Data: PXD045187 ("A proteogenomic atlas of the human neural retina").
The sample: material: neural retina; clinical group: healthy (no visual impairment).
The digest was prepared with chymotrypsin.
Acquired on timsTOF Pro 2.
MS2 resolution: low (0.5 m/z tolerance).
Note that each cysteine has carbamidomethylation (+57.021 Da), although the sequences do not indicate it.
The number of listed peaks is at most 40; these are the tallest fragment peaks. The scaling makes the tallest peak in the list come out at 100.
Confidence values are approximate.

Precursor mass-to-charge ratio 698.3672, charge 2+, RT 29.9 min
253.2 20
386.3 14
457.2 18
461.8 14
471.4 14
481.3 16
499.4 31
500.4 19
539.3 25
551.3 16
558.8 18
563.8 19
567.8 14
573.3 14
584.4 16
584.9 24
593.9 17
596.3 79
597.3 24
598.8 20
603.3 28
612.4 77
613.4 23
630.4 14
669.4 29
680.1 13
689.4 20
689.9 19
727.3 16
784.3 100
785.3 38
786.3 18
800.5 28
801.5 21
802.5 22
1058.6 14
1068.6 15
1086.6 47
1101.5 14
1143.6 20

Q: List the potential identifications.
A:
* GLKSIIGMGTGAGAY - almost certain

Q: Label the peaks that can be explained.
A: 253.2 (y2), 386.3 (b4), 471.4 (a5), 481.3 (b5-H2O), 499.4 (b5), 539.3 (y6), 584.4 (a6), 596.3 (y7), 597.3 (y7 M+1), 612.4 (b6), 613.4 (b6 M+1), 669.4 (b7), 689.4 (precursor-H2O²⁺), 727.3 (y8), 784.3 (y9), 785.3 (y9 M+1), 800.5 (b8), 1058.6 (a12), 1068.6 (b12-H2O), 1086.6 (b12), 1143.6 (b13)

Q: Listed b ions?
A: b4, b5, b6, b7, b8, b12 and b13.

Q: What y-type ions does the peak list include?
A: y2, y6, y7, y8 and y9.

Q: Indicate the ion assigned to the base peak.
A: The peak at m/z 784.3 is the ion y9, which here means the last 9 residues (GMGTGAGAY), charge 1+.